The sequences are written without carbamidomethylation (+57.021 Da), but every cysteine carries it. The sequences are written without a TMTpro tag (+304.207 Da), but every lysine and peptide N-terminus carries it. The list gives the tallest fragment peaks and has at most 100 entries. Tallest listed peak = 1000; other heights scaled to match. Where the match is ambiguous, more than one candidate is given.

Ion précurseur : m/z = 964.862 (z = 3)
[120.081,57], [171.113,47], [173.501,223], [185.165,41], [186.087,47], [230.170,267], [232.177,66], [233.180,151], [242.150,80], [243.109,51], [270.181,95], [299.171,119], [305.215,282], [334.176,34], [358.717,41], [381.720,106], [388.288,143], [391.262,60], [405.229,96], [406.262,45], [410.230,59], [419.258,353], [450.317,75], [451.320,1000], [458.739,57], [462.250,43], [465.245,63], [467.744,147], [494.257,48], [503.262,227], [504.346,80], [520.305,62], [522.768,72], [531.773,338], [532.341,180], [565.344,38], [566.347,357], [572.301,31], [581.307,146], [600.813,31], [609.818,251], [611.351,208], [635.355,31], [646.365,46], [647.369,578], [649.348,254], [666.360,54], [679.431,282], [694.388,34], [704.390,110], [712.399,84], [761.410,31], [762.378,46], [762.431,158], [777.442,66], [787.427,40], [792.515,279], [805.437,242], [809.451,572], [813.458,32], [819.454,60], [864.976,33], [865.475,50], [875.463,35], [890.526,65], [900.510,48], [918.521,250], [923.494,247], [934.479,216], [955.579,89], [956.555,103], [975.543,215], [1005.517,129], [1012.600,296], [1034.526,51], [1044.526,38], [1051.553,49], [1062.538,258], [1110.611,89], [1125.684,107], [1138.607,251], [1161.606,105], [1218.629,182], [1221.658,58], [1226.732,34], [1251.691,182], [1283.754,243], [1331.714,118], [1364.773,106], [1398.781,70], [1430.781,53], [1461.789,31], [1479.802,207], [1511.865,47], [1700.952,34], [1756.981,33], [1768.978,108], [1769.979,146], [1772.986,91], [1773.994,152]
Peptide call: TNELGDAGVGLVLQGLQNPTCK
Chance of being right: 0.99
Chemical formula: C112[13C]14H212N30[15N]4O40S
Calculated mass: 2891.5672 Da
Matched intensity: 34%
Cleavages seen: 19 of 21
Measured neutral mass: 2891.564 Da
Order not fixed by the main ion series: L13-Q14, G15-L16
Fragment annotation: internal VGL at 270.18 | internal LQG at 299.17 | tag ion at 305.22 | y4++ at 405.23 | b1 at 406.26 | y1 at 451.32 | y5++ at 462.25 | b2 at 520.31 | y2 at 611.35 | b3 at 649.35 | y9-H2O++ at 666.36 | y3-H2O at 694.39 | y3 at 712.40 | b4 at 762.43 | y4 at 809.45 | b5 at 819.45 | y5 at 923.49 | b6 at 934.48 | b7 at 1005.52 | y6-NH3 at 1034.53 | b8-H2O at 1044.53 | y6 at 1051.55 | b8 at 1062.54 | b9 at 1161.61 | b10 at 1218.63 | y8 at 1221.66 | b11 at 1331.71 | b12 at 1430.78

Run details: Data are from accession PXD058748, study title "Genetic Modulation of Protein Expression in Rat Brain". organism=Rattus norvegicus. Conditions of this sample: material: whole brain. Cleavage enzyme: trypsin. The instrument was Orbitrap Fusion, and the fragmentation method was HCD.